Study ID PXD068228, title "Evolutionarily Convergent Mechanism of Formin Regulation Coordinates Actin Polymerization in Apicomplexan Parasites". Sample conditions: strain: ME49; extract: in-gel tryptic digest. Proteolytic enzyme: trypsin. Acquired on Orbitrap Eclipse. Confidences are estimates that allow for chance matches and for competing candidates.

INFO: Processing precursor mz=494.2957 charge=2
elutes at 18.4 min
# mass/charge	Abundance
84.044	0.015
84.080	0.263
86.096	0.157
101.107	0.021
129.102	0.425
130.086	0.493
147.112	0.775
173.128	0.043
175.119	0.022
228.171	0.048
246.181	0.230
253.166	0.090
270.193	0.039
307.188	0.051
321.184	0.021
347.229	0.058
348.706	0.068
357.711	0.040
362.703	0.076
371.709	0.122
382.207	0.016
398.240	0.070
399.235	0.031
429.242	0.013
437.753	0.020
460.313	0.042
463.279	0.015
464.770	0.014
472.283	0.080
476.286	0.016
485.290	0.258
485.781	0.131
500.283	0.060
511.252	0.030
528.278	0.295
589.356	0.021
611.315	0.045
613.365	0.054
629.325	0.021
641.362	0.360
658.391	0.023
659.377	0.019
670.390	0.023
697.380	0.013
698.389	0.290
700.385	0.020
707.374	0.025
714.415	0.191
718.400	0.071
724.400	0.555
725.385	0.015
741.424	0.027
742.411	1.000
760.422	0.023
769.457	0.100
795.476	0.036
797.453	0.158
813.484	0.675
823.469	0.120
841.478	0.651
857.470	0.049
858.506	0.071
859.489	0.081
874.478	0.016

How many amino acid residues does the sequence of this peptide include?
8 residues in total.

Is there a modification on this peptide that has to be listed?
No, there is none to report.

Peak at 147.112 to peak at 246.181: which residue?
Spacing 99.069 -> valine (V), residue mass 99.068.

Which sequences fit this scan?
1. IREELTVK | confident, 99%

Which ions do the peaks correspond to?
84.04 is immonium E-H2O; 84.08 is immonium K-NH3; 86.10 is immonium L/I; 101.11 is immonium K; 129.10 is y1-H2O+; 130.09 is y1-NH3+; 147.11 is y1+; 228.17 is y2-H2O+; 246.18 is y2+; 253.17 is b2-NH3+; 270.19 is b2+; 321.18 is b5++; 347.23 is y3+; 362.70 is b6-H2O++; 371.71 is b6++; 382.21 is b3-NH3+; 399.24 is b3+; 429.24 is y7-NH3++; 437.75 is y7++; 460.31 is y4+; 485.29 is prec-H2O++; 485.78 is prec-NH3++; 500.28 is a4+; 511.25 is b4-NH3+; 528.28 is b4+; 589.36 is y5+; 613.37 is a5+; 641.36 is b5+; 700.39 is y6-H2O+; 714.42 is a6+; 718.40 is y6+; 724.40 is b6-H2O+; 725.39 is b6-NH3+; 742.41 is b6+; 813.48 is a7+; 823.47 is b7-H2O+; 841.48 is b7+; 857.47 is y7-NH3+

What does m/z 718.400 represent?
Ion: y6+. m/z: 718.400. Corresponds to the last 6 residues (EELTVK), charge 1+.

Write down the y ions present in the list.
y1, y2, y3, y4, y5, y6 and y7.

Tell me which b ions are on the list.
b2, b3, b4, b5, b6 and b7.

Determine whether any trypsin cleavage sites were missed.
1 missed, following R2.